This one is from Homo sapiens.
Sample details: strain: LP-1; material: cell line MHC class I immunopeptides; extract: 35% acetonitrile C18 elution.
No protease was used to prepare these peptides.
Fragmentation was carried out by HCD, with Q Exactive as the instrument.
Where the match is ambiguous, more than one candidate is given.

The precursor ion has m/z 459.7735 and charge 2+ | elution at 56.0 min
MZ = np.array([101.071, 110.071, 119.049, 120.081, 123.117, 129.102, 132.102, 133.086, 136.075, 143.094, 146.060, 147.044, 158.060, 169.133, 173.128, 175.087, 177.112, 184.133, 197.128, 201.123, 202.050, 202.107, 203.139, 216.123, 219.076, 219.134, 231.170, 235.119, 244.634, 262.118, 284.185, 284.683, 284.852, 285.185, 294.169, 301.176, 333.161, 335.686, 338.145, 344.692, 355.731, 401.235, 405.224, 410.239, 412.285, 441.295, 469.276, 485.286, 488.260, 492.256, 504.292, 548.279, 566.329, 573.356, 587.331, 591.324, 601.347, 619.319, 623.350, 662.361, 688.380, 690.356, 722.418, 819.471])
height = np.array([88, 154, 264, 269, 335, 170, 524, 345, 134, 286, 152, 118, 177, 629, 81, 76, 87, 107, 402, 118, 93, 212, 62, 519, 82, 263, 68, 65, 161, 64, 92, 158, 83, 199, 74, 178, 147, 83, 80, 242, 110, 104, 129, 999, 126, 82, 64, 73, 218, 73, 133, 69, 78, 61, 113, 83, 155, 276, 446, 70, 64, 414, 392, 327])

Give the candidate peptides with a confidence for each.
1) VPVGPHLSL - near certain

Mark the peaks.
410.239 [y8(2+)] | 169.133 [a2] | 132.102 [y1] | 623.350 [y6] | 197.128 [b2] | 722.418 [y7] | 819.471 [y8] | 219.134 [y2] | 488.260 [int PVGPH] | 601.347 [int PVGPHL] | 110.071 [H immonium] | 405.224 [int GPHL] | 201.123 [y2-H2O] | 587.331 [b6] | 401.235 [y8-H2O(2+)] | 566.329 [y5] | 294.169 [b6(2+)] | 469.276 [y4]